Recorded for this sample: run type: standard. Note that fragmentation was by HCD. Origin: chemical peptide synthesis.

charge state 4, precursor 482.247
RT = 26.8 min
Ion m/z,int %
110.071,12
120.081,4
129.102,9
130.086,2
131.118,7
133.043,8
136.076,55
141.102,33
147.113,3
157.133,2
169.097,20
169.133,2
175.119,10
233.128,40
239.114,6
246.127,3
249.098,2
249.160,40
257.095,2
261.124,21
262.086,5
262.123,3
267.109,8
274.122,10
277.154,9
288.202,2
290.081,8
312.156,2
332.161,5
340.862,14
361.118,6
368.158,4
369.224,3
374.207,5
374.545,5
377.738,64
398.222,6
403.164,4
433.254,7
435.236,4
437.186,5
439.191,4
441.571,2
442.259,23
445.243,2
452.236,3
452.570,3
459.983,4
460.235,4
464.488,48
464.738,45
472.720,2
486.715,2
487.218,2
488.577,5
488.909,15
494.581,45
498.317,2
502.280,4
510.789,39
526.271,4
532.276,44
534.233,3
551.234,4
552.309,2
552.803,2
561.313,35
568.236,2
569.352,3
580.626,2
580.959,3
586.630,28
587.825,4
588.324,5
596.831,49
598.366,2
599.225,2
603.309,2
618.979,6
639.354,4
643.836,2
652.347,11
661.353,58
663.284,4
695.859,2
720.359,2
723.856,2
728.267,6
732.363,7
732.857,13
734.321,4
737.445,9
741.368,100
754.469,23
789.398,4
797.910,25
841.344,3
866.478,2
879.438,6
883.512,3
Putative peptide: APYLC[Carbamidomethyl]EATHEPAAARIR
Reliability: 99%
Modified residues: carbamidomethylation on C5; Measured neutral mass: 1924.959 Da; Order not fixed by the main ion series: P11-R15
What each peak is:
m/z 175.119: y1
m/z 288.202: y2
m/z 754.469: y7
m/z 377.738: y7 2+
m/z 883.512: y8
m/z 442.259: y8 2+
m/z 510.789: y9 2+
m/z 340.862: y9 3+
m/z 561.313: y10 2+
m/z 374.545: y10 3+
m/z 596.831: y11 2+
m/z 398.222: y11 3+
m/z 661.353: y12 2+
m/z 741.368: y13 2+
m/z 494.581: y13 3+
m/z 797.910: y14 2+
m/z 532.276: y14 3+
m/z 879.438: y15 2+
m/z 586.630: y15 3+
m/z 618.979: y16 3+
m/z 464.488: y16 4+
m/z 169.097: b2
m/z 332.161: b3
m/z 445.243: b4
m/z 734.321: b6
m/z 498.317: y4-NH3
m/z 569.352: y5-NH3
m/z 737.445: y7-NH3
m/z 369.224: y7-NH3 2+
m/z 866.478: y8-NH3
m/z 433.254: y8-H2O 2+
m/z 502.280: y9-NH3 2+
m/z 552.309: y10-H2O 2+
m/z 552.803: y10-NH3 2+
m/z 587.825: y11-H2O 2+
m/z 588.324: y11-NH3 2+
m/z 652.347: y12-H2O 2+
m/z 732.363: y13-H2O 2+
m/z 732.857: y13-NH3 2+
m/z 789.398: y14-NH3 2+
m/z 141.102: a2
m/z 233.128: int PY-CO
m/z 239.114: int TH
m/z 246.127: int LC[Carbamidomethyl]-CO
m/z 249.098: int HE-H2O
m/z 249.160: int YL-CO
m/z 261.124: int PY
m/z 262.086: int C[Carbamidomethyl]E-CO
m/z 267.109: int HE
m/z 274.122: int LC[Carbamidomethyl]
m/z 277.154: int YL
m/z 290.081: int C[Carbamidomethyl]E
m/z 361.118: int C[Carbamidomethyl]EA
m/z 368.158: int THE
m/z 374.207: int PYL
m/z 403.164: int LC[Carbamidomethyl]E
m/z 437.186: int YLC[Carbamidomethyl]
m/z 439.191: int EATH
m/z 663.284: int PYLC[Carbamidomethyl]E
m/z 110.071: immonium H
m/z 133.043: immonium C(cam)
m/z 136.076: immonium Y
m/z 464.738: y16 4+ 13C